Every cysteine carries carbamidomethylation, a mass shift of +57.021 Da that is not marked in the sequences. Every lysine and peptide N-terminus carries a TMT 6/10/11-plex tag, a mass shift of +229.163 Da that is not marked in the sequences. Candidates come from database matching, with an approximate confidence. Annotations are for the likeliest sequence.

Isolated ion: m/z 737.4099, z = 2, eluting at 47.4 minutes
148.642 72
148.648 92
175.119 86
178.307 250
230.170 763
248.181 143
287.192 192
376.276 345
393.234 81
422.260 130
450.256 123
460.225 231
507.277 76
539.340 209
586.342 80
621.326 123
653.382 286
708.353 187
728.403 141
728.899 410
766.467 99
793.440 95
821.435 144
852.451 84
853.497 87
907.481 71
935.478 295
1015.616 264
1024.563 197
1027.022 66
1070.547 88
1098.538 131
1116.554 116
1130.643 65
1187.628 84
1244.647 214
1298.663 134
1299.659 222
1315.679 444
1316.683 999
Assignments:
ion	m/z
tag ion	230.170
p-NH3²⁺	728.899
y(1)	376.276
b(7)	935.478
y(3)	653.382
y(2)	539.340
y(7)	1024.563
b(1)	287.192
b(5)	708.353
b(6)	821.435
p-H2O²⁺	728.403
b(8)	1098.538
a(2)	422.260
b(2)	450.256
b(4)	621.326
y(4)	766.467
a(6)	793.440
a(8)	1070.547
y(5)	853.497
y(8)	1187.628
b(3)	507.277
a(7)	907.481
Peptide: GYGNSLNYK
Confidence: 0.99
Mods: only the fixed ones | Intensity explained: 54% | Bonds covered: 8 of 8 | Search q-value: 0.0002 | Neutral mass: 1472.805 Da | Stretches of unproven order: none

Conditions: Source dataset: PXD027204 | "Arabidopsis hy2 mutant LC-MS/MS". Sample: Arabidopsis thaliana. Experimental condition: strain: Col-4; material: seedlings; genotype: wild type; medium: half-strength Murashige and Skoog, 1% sucrose, agar; fraction: 5. Cleaved with trypsin. Spectra were acquired by HCD fragmentation; the instrument was Orbitrap Fusion Lumos.